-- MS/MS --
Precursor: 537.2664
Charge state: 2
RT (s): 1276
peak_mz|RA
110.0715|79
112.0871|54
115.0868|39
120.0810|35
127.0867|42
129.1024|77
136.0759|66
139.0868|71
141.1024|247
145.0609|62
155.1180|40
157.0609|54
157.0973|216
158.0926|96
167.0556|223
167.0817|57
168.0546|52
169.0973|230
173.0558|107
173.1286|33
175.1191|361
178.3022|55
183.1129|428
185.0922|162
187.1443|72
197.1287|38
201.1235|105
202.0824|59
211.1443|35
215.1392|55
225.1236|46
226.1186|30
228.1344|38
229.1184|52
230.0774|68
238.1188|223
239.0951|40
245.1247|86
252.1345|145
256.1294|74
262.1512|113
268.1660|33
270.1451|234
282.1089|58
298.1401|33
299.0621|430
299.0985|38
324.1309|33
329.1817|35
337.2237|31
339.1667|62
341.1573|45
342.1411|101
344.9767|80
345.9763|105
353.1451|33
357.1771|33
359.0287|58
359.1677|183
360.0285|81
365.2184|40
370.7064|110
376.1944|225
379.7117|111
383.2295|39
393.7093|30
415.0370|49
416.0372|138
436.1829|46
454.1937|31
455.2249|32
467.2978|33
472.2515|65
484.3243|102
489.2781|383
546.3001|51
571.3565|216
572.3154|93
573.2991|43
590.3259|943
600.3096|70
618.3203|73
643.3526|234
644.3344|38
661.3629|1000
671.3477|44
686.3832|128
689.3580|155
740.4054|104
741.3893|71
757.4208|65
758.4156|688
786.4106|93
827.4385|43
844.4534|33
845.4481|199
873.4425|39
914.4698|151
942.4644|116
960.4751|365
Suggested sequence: DGGSADSPLVR
ID confidence: 90%
Modified residues: none | Elemental formula: C43H72N14O18 | Precursor mass error: +3.1 ppm | Share of listed intensity explained: 12% | Bonds covered: 7 of 10 | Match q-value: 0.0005 | Protein match: Cubilin (O3P69_001286, A0AAW0URK2) | Neutral mass: 1072.518 Da | Order not shown by the fragments: D1-G2, P8-V10
Ion assignments: 112.09 is R-NH3 immonium | 145.06 is a2 | 158.09 is y1-NH3 | 173.06 is b2 | 175.12 is y1 | 202.08 is a3 | 230.08 is b3 | 299.10 is b4-H2O | 467.30 is y4-NH3 | 484.32 is y4 | 571.36 is y5 | 686.38 is y6 | 757.42 is y7 | 844.45 is y8

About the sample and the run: Taxon: Scylla paramamosain. Proteins were proteolysed with trypsin. Tandem mass spectra were obtained on Orbitrap Fusion Lumos by means of HCD fragmentation.